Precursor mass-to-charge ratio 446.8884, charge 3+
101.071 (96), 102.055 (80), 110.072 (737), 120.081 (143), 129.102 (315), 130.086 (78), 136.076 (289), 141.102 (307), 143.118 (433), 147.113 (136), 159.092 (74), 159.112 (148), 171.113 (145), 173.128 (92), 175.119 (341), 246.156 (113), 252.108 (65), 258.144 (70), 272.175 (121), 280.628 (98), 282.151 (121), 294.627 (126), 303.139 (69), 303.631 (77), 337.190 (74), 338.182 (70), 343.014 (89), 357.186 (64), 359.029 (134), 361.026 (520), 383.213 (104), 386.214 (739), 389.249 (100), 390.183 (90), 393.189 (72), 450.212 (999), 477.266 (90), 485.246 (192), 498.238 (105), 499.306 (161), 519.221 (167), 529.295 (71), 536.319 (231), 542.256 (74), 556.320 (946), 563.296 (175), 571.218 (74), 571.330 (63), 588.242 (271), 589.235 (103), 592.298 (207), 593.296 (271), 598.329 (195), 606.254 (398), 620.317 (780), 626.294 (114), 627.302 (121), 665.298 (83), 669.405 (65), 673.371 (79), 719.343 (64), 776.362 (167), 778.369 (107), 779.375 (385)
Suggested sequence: KNM[Oxidation]ESIGLGM[Oxidation]AR (prob. 0.99)
PTMs: oxidation on M3 and oxidation on M10 | Elemental formula: C53H95N17O19S2 | Share of listed intensity explained: 46% | Cleavages seen: 9 of 11 | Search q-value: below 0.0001 | Protein match: Uroplakin-2 (Upk2, P38575) | Neutral mass: 1337.643 Da | Order taken from the database: K1-M3
Identified fragments:
450.212: y4
556.320: y6-CH4SO
620.317: y6
386.214: y4-CH4SO
606.254: b5
175.119: y1
588.242: b5-H2O
563.296: y5
519.221: b4
776.362: b7
294.627: b5-H2O^2+
282.151: y5^2+
246.156: y2
589.235: b5-NH3
390.183: b3
102.055: immonium E
303.631: b5^2+
542.256: b5-CH4SO
393.189: y3
258.144: int SIG
669.405: y7-CH4SO
719.343: b6

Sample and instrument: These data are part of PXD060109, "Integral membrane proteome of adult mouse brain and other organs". The sample was taken from Mus musculus. Sample conditions: genotype: wild type; material: bladder; extract: integral membrane fraction (carbonate-extracted); time: adult. Enzymatic digestion was performed using trypsin.